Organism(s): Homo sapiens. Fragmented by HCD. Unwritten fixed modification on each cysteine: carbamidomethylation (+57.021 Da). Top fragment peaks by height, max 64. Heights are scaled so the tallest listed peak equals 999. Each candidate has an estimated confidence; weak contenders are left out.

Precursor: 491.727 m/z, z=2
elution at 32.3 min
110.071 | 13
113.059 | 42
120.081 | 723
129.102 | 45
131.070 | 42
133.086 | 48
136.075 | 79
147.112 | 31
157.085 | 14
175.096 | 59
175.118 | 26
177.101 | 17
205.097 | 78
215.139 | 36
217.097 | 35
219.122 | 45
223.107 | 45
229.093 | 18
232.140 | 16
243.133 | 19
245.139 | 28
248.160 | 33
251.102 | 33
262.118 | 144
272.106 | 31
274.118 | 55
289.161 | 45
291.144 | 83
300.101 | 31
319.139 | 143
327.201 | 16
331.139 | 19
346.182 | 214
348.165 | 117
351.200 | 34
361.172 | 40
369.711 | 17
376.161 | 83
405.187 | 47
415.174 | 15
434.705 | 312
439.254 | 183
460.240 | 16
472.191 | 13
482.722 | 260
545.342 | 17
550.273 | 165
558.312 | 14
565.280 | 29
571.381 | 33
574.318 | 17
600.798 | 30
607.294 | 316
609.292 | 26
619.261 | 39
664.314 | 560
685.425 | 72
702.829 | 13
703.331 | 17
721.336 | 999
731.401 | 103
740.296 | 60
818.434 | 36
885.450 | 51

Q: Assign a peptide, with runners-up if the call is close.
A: GGFGGGGFGGGR
Estimated confidence: near certain, 99%

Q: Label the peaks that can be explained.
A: 175.12 = y1 | 232.14 = y2 | 289.16 = y3 | 346.18 = y4 | 550.27 = y6 | 607.29 = y7 | 664.31 = y8 | 721.34 = y9 | 361.17 = y9++ | 434.71 = y10++ | 262.12 = b3 | 319.14 = b4 | 376.16 = b5 | 415.17 = b6-H2O | 472.19 = b7-H2O | 619.26 = b8-H2O | 291.14 = a4 | 348.17 = a5 | 482.72 = precursor-H2O++ | 177.10 = int GF-CO | 205.10 = int GF | 229.09 = int GGGG | 120.08 = immonium F

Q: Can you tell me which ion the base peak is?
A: The signal at m/z 721.336 is annotated y9: the last 9 residues (GGGGFGGGR), charge 1+.

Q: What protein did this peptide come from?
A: Keratin, type II cytoskeletal 2 epidermal (KRT2, P35908), residues 111 to 122.